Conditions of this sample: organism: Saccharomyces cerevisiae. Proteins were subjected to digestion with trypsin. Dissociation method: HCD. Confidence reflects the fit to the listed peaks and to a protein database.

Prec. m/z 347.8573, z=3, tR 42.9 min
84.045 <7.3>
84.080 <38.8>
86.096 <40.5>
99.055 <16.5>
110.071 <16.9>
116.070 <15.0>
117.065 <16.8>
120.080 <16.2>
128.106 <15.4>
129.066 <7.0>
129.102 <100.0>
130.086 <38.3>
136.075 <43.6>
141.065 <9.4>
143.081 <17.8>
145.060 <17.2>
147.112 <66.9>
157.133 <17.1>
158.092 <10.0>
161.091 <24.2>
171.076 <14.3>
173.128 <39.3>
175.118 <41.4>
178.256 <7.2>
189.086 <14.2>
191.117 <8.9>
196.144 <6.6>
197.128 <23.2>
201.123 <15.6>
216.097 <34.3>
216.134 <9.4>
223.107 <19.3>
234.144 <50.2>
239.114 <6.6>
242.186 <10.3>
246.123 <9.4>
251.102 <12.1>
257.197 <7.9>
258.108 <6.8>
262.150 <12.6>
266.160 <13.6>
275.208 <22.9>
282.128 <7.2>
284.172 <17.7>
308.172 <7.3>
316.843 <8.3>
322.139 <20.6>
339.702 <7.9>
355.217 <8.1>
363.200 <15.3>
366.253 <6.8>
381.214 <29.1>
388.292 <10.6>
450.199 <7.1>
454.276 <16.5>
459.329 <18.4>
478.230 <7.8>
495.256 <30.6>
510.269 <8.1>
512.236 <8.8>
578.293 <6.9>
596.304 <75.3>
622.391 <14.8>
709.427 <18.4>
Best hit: GSSTSYAIKK (99%)
Modifications: none; Mass error: -0.1 ppm; Explained intensity: 38%; Cleavages seen: 7 of 9
What each peak is:
imm. K-NH3: 84.080
imm. L/I: 86.096
a2: 117.065
y1-H2O: 129.102
y1-NH3: 130.086
imm. Y: 136.075
b2: 145.060
y1: 147.112
y2-H2O: 257.197
y2: 275.208
int. SYA: 322.139
y6 2+: 355.217
y3: 388.292
y4: 459.329
y5: 622.391
y6: 709.427